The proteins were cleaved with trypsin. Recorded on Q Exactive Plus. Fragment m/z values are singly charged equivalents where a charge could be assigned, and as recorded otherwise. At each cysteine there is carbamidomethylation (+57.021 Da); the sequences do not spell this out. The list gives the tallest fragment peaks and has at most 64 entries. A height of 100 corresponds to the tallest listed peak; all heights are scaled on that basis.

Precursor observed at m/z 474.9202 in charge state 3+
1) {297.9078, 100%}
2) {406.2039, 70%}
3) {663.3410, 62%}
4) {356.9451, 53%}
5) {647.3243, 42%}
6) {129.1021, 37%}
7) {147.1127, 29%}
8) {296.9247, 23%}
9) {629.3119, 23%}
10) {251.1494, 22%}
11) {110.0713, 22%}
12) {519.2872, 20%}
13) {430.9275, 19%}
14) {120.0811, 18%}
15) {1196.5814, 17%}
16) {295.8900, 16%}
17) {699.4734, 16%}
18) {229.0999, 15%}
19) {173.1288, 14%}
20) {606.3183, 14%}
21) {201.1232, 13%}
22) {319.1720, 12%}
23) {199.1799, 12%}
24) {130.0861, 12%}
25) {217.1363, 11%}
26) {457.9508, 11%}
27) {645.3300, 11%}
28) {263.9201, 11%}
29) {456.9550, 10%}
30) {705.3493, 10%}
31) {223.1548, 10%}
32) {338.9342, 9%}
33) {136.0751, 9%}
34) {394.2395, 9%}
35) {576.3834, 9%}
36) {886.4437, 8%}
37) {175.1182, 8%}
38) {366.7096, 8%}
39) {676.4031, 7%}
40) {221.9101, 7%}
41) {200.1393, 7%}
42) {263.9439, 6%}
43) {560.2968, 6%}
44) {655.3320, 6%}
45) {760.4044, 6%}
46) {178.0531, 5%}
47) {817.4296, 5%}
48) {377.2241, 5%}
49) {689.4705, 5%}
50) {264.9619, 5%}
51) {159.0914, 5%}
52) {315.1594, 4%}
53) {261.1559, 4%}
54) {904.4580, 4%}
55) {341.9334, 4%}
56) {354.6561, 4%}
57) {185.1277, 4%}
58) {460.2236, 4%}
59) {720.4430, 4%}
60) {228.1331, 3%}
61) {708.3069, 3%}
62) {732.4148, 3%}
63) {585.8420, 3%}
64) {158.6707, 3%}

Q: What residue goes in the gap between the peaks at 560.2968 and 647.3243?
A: The gap equals 87.0275 and corresponds to serine (S), which has a residue mass of 87.0320.

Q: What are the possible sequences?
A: QRFGASLGSLSSGR
Chance of being right: 99%
Close rivals: none in contention

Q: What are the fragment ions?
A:
- 120.0811: imm F
- 175.1182: y1
- 315.1594: b6-H2O++
- 319.1720: y3
- 406.2039: y4
- 519.2872: y5
- 560.2968: b5
- 606.3183: y6
- 629.3119: b6-H2O
- 645.3300: y7-H2O
- 647.3243: b6
- 663.3410: y7
- 732.4148: a7
- 760.4044: b7
- 817.4296: b8
- 886.4437: b9-H2O
- 904.4580: b9

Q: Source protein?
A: Peroxisomal acyl-coenzyme A oxidase 3 (ACOX3, O15254), residues 295 to 308.

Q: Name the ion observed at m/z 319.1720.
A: The peak at m/z 319.1720 belongs to y3, i.e. the last 3 residues (SGR), charge 1+.

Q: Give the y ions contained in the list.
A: y1, y3, y4, y5, y6 and y7.